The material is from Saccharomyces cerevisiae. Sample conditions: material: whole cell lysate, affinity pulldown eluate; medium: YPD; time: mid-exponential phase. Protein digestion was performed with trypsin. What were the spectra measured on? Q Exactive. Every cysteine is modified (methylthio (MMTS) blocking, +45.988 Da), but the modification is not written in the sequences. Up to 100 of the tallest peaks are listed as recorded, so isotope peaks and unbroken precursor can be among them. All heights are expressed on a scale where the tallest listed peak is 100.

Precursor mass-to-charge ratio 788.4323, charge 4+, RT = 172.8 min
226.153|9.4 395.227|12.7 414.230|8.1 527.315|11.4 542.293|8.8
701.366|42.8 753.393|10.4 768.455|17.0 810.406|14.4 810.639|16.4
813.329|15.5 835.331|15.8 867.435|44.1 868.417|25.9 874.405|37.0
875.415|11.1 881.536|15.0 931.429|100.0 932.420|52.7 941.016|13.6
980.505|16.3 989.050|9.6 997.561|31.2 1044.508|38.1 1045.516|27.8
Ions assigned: {"395.227": "y3", "542.293": "y4", "874.405": "y8", "931.429": "y9", "1044.508": "y10", "414.230": "b4", "527.315": "b5", "768.455": "b7", "881.536": "b8", "941.016": "b17++", "997.561": "b18++", "810.406": "y8-CH4SO", "867.435": "y9-CH4SO", "989.050": "b18-NH3++", "875.415": "y8 iso1", "1045.516": "y10 iso1"}
Interpretation: VADKIQLIDNLLDKVDSIIIGGGM[Oxidation]AFTFK (90%)
Modifications: oxidation on M24; Monoisotopic mass: 3149.7046 Da; Mass error: -1.4 ppm; Matched intensity: 66%; Cleavages seen: 11 of 28; Protein match: Phosphoglycerate kinase (PGK1, P00560); Position in protein: 215-243; Organism: Saccharomyces cerevisiae; Order taken from the database: V1-K4, Q6-L7, D9-S17, G22-A25, T27-K29